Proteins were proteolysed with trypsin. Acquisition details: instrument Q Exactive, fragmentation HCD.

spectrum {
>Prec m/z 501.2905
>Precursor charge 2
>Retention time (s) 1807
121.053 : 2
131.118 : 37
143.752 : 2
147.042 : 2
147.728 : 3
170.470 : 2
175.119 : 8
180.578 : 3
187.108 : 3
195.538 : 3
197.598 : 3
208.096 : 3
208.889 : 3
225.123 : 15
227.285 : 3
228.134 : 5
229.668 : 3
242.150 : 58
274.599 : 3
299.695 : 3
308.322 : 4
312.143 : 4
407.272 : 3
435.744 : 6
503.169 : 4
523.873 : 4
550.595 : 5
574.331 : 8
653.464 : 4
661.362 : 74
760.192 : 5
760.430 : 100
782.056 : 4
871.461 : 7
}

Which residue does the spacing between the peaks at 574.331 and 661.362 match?
That is a gap of 87.031, so it matches serine (S) (residue mass 87.032).

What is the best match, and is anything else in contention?
LQVSGTQLR [99%]

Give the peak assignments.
{"175.12": "y1", "187.11": "int VS", "225.12": "b2-NH3", "228.13": "int QV", "242.15": "b2", "435.74": "y8-H2O++", "574.33": "y5", "661.36": "y6", "760.43": "y7", "871.46": "y8-NH3"}